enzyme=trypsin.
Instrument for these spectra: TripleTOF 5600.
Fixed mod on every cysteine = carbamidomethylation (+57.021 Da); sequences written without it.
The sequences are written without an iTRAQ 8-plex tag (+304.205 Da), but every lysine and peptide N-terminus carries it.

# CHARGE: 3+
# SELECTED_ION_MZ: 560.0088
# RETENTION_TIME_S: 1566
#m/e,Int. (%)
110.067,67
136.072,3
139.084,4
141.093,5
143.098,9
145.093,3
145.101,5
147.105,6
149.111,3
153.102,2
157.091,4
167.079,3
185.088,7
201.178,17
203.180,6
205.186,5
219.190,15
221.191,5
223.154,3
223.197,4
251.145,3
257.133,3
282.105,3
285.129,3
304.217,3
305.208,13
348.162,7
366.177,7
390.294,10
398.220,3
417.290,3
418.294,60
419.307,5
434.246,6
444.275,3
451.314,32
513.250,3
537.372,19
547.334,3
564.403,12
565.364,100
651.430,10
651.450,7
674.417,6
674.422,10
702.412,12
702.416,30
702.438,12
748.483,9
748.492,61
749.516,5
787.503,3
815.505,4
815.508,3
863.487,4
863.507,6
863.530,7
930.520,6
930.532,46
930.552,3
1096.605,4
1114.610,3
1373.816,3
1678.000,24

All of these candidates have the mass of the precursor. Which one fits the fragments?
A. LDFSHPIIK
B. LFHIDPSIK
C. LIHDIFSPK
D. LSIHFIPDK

B
A count of matched b and y ions gives 4 for A, 11 for B, 2 for C and 2 for D.

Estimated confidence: high
Assignments: 305.208 [intact tag] | 366.177 [internal HID] | 390.294 [a1] | 418.294 [b1] | 451.314 [y1] | 537.372 [a2] | 564.403 [y2] | 565.364 [b2] | 651.430 [y3] | 674.422 [a3] | 702.416 [b3] | 748.483 [y4] | 787.503 [a4] | 815.508 [b4] | 863.507 [y5] | 930.532 [b5] | 1096.605 [b7-H2O] | 1114.610 [b7] | 1678.000 [precursor]